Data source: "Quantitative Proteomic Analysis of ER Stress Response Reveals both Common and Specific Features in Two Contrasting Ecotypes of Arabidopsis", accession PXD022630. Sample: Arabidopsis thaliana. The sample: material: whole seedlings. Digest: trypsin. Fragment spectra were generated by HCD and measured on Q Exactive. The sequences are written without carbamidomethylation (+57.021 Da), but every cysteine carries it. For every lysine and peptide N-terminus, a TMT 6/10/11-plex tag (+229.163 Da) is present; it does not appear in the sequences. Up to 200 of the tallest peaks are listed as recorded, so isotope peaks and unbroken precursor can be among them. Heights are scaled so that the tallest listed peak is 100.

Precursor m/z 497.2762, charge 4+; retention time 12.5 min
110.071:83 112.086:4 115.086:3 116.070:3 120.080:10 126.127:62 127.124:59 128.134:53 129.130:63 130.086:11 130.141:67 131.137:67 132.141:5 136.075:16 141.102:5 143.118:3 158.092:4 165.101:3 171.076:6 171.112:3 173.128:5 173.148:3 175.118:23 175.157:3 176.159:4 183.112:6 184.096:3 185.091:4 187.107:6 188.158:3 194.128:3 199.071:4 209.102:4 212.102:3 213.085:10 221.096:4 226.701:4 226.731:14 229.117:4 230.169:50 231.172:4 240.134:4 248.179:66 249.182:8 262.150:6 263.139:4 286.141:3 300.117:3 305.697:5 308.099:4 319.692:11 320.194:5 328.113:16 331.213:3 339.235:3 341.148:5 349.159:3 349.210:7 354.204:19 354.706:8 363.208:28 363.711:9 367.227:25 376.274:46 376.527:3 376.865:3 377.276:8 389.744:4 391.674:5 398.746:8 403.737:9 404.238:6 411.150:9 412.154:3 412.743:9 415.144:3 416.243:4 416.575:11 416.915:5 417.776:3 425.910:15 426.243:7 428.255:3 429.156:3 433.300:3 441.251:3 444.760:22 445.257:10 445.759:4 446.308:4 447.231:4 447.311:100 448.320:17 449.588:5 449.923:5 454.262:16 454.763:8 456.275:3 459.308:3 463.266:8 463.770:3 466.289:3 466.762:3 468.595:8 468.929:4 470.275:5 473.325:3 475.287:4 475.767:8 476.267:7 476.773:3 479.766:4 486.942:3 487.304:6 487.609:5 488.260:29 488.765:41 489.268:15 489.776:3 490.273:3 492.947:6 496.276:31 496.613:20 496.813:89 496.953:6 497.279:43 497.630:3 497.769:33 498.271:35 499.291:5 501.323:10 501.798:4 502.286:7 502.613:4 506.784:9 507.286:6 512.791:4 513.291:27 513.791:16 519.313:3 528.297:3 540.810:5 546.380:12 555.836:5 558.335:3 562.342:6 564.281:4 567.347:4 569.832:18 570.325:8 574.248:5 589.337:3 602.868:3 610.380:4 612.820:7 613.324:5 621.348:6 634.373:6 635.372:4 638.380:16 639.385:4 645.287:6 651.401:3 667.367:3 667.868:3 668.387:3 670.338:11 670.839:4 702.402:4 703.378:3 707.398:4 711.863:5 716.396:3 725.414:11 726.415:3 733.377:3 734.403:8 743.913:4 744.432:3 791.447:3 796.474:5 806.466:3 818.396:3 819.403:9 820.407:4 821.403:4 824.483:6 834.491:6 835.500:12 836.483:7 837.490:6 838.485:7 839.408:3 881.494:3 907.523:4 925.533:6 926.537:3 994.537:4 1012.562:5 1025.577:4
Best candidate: TIGHSVTSPDDTVAK (high)
PTMs: only the fixed ones
Chemical formula: C80[13C]8H146N20[15N]2O29
Mass error: -3.9 ppm
Bond coverage: 12 of 14
Measured neutral mass: 1985.076 Da
What each peak is:
447.31 → y2
110.07 → imm H
130.14 → reporter
131.14 → reporter
129.13 → reporter
126.13 → reporter
127.12 → reporter
128.13 → reporter
230.17 → cleaved tag
376.27 → y1
497.28 → parent^4
363.21 → b5^2
354.20 → b5-18^2
448.32 → y2 isotope
328.11 → int. PDD
638.38 → b4
454.26 → b7-18^2
546.38 → y3
725.41 → b5
319.69 → b4^2
670.34 → b11^2
501.32 → b3
506.78 → b8^2
412.74 → b6^2
403.74 → b6-18^2
363.71 → b5^2 isotope
377.28 → y1 isotope
463.27 → b7^2
454.76 → b7-18^2 isotope
354.71 → b5-18^2 isotope
612.82 → b10^2
824.48 → b6
507.29 → b8^2 isotope
404.24 → b6-18^2 isotope
925.53 → b7
1012.56 → b8
613.32 → b10^2 isotope
711.86 → b12-18^2
132.14 → reporter isotope
796.47 → a6
320.19 → b4^2 isotope
907.52 → b7-18
707.40 → b5-18
231.17 → cleaved tag isotope
994.54 → b8-18
670.84 → b11^2 isotope
610.38 → a4
639.39 → b4 isotope
331.21 → b1
806.47 → b6-18
473.33 → a3
463.77 → b7^2 isotope
286.14 → int. TSP
726.42 → b5 isotope
744.43 → y5-18
926.54 → b7 isotope
300.12 → int. SPD
415.14 → int. SPDD
429.16 → int. PDDT